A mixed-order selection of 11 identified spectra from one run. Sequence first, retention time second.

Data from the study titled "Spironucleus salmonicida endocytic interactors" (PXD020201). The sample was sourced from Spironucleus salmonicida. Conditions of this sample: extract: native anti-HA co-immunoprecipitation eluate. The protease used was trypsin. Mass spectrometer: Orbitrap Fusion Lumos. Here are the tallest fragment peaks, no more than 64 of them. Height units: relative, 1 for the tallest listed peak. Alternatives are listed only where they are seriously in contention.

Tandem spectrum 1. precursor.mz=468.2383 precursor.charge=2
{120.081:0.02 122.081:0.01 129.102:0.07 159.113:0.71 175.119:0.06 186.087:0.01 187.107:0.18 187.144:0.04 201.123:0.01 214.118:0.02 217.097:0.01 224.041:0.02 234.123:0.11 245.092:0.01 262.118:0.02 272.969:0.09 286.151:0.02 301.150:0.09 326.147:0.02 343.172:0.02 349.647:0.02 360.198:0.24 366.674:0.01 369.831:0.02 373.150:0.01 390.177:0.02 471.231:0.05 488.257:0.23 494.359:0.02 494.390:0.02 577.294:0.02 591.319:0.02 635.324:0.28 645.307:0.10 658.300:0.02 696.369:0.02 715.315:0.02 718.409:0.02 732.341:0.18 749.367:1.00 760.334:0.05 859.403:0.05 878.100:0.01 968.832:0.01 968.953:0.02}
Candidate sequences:
1) SVNFQGQR	very high, 99%
Ions assigned: y1 at 175.119, y3 at 360.198, y4 at 488.257, y5 at 635.324, y6 at 749.367, b2 at 187.107, b3 at 301.150, y2-NH3 at 286.151, y3-NH3 at 343.172, y4-NH3 at 471.231, y6-NH3 at 732.341, y6-NH3 2+ at 366.674, a2 at 159.113, int QG at 186.087, int VN at 214.118, int NF-CO at 234.123, int NF at 262.118, int NFQ at 390.177, immonium F at 120.081
tR = 16.1 min

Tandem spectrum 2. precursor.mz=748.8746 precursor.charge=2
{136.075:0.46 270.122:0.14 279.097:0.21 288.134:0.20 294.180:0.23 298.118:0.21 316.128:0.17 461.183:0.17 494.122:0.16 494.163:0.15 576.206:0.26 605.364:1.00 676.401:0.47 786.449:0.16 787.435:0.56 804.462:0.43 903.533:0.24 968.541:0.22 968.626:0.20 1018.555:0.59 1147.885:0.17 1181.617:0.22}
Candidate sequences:
1) EWYDVQAPTLFK	very high, 99%
Ions assigned: y2 at 294.180, y5 at 605.364, y6 at 676.401, y7 at 804.462, y8 at 903.533, y9 at 1018.555, y10 at 1181.617, b2 at 316.128, y7-H2O at 786.449, y7-NH3 at 787.435, b2-H2O at 298.118, b3-H2O at 461.183, b4-H2O at 576.206, a2 at 288.134, int YD at 279.097, immonium Y at 136.075
tR = 31.9 min

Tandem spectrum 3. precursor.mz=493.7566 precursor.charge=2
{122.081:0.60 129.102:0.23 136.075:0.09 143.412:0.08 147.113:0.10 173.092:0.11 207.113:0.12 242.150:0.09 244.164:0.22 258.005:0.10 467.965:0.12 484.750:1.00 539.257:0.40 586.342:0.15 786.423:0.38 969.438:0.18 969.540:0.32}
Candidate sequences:
1) EAAERWPK	very high, 99%
Ions assigned: y1 at 147.113, y2 at 244.164, y4 at 586.342, y6 at 786.423, y1-H2O at 129.102, b5-H2O at 539.257, a2 at 173.092, precursor-H2O 2+ at 484.750
tR = 16.1 min

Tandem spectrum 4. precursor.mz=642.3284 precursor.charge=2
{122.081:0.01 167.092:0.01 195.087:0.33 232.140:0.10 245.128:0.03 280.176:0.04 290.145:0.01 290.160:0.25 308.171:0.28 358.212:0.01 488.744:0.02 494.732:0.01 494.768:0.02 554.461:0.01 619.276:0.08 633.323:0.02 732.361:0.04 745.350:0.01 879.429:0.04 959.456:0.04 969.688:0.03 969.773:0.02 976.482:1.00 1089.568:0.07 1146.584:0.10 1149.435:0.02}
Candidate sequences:
1) HGIPFIGTNDGR	very high, 99%
Ions assigned: y2 at 232.140, y6 at 619.276, y7 at 732.361, y8 at 879.429, y9 at 976.482, y9 2+ at 488.744, y10 at 1089.568, y11 at 1146.584, b2 at 195.087, b3 at 308.171, y9-NH3 at 959.456, b3-H2O at 290.160, a2 at 167.092, a3 at 280.176, precursor-H2O 2+ at 633.323, int PF at 245.128, int IPF at 358.212
tR = 25.1 min

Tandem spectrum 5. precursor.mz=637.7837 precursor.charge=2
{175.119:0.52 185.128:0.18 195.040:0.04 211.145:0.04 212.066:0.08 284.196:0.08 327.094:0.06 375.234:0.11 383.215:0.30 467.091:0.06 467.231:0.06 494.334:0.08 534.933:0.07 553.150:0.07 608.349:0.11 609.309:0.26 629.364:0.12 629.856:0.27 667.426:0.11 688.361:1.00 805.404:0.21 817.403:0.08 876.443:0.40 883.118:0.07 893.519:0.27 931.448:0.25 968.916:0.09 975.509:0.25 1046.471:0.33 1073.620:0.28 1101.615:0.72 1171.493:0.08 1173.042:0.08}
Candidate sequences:
1) NNDNEPTDSIR	very high, 99%
Ions assigned: y1 at 175.119, y3 at 375.234, y6 at 688.361, y7 at 817.403, y8 at 931.448, y9 at 1046.471, b2-NH3 at 212.066, b3-NH3 at 327.094
Probably co-isolated: IAVVAGRPEAHR [z=2] - b2 at 185.128, b3 at 284.196, y3 at 383.215, y5 at 609.309, b7 at 667.426, b9 at 893.519, b11 at 1101.615
tR = 15.8 min

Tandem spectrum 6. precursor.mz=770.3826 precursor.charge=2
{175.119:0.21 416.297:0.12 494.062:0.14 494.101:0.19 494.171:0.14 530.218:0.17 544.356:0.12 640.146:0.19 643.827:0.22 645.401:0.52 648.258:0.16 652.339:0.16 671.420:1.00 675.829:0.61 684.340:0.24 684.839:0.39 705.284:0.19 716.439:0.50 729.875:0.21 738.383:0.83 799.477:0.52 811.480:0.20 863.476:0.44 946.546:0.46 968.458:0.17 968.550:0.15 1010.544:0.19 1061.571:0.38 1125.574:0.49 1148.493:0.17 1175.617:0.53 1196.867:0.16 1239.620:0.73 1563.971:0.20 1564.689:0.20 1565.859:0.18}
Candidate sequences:
1) ATQNDFM(ox)ATQLKR	very high, 99%
Ions assigned: y1 at 175.119, y3 at 416.297, y4 at 544.356, y5 at 645.401, y6 at 716.439, y7 at 863.476, y8 at 1010.544, y9 at 1125.574, y10 at 1239.620, y11 2+ at 684.340, b5 at 530.218, y7-CH4SO at 799.477, y8-CH4SO at 946.546, y9-CH4SO at 1061.571, y10-CH4SO at 1175.617, y11-CH4SO 2+ at 652.339, y11-NH3 2+ at 675.829, precursor-CH4SO 2+ at 738.383, y11 2+ isotope at 684.839
tR = 17.5 min

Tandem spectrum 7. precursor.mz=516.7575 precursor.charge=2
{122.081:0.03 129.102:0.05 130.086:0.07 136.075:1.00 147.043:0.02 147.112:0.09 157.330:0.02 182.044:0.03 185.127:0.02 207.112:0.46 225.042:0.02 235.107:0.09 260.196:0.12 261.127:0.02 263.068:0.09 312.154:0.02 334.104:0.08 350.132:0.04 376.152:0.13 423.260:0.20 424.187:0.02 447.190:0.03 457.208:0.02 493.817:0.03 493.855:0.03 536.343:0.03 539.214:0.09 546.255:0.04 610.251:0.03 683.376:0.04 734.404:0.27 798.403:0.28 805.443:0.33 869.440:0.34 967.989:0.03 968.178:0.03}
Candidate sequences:
1) YADM(ox)IYLK	very high, 99%
Ions assigned: y1 at 147.112, y2 at 260.196, y3 at 423.260, y4 at 536.343, y5 at 683.376, y6 at 798.403, y7 at 869.440, b2 at 235.107, b3 at 350.132, b5 at 610.251, y1-H2O at 129.102, y1-NH3 at 130.086, y6-CH4SO at 734.404, y7-CH4SO at 805.443, b5-CH4SO at 546.255, a2 at 207.112, int M(ox)I at 261.127, int DM(ox) at 263.068, int ADM(ox) at 334.104, int DM(ox)I at 376.152, int M(ox)IY at 424.187, int ADM(ox)I at 447.190, int DM(ox)IY at 539.214, immonium Y at 136.075
tR = 22.9 min

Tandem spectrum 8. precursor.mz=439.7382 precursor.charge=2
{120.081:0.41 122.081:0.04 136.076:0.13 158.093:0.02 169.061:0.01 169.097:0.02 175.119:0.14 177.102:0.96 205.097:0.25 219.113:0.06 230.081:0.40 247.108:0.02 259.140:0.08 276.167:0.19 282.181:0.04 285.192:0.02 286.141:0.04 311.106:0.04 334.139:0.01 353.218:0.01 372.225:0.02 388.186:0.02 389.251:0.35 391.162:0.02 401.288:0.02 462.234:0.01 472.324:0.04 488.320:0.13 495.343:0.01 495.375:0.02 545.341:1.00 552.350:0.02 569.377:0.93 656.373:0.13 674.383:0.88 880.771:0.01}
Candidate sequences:
1) GFEGVITR	very high, 99%
Ions assigned: y1 at 175.119, y2 at 276.167, y3 at 389.251, y4 at 488.320, y5 at 545.341, y6 at 674.383, b2 at 205.097, b3 at 334.139, b4 at 391.162, y1-NH3 at 158.093, y2-NH3 at 259.140, y3-NH3 at 372.225, y6-H2O at 656.373, a2 at 177.102, int EGV at 286.141, immonium F at 120.081
tR = 22.4 min

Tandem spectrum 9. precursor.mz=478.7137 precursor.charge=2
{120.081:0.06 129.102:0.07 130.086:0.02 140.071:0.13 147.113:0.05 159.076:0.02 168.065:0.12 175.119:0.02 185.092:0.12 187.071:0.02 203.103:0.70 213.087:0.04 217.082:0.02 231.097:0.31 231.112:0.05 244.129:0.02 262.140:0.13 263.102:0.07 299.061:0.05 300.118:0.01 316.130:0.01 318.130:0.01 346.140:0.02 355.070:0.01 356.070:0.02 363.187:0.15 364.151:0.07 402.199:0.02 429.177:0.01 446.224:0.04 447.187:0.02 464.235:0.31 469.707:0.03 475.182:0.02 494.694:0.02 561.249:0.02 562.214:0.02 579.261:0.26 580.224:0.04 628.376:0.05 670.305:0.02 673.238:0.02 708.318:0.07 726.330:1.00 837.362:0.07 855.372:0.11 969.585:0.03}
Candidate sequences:
1) TEFDTTDK	very high, 99%
Ions assigned: y1 at 147.113, y2 at 262.140, y3 at 363.187, y4 at 464.235, y5 at 579.261, y6 at 726.330, y7 at 855.372, b2 at 231.097, y1-H2O at 129.102, y1-NH3 at 130.086, y2-H2O at 244.129, y4-H2O at 446.224, y5-H2O at 561.249, y6-H2O at 708.318, y7-H2O at 837.362, b2-H2O at 213.087, b4-H2O at 475.182, a2 at 203.103, precursor-H2O 2+ at 469.707, int DT at 217.082, int FD at 263.102, int DTT-H2O at 300.118, int DTT at 318.130, int FDT-H2O at 346.140, int FDT at 364.151, immonium F at 120.081
tR = 15.5 min

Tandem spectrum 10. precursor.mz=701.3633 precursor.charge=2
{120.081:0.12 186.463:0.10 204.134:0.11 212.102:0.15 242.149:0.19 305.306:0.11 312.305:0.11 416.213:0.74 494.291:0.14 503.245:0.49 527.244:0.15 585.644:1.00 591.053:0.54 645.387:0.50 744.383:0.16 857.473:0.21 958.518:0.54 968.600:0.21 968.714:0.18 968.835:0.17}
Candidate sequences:
1) DSIQTIQLSPDGK	very high, 99%
Ions assigned: y2 at 204.134, y4 at 416.213, y5 at 503.245, y7 at 744.383, y8 at 857.473, y9 at 958.518, b5-H2O at 527.244, int IQ at 242.149
tR = 24.0 min

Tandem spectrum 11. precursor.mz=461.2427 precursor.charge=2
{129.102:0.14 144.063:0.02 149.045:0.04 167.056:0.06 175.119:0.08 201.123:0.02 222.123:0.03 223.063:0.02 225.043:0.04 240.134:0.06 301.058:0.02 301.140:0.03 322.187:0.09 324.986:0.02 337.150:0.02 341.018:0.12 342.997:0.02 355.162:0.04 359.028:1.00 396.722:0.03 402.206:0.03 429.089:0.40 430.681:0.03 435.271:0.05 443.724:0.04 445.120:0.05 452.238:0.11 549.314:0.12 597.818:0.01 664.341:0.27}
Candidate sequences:
1) EKDNLFR	very high, 99%
Ions assigned: y1 at 175.119, y2 at 322.187, y3 at 435.271, y4 at 549.314, y5 at 664.341, y6 2+ at 396.722, b2-H2O at 240.134, b3-H2O at 355.162, precursor-H2O 2+ at 452.238
tR = 18.0 min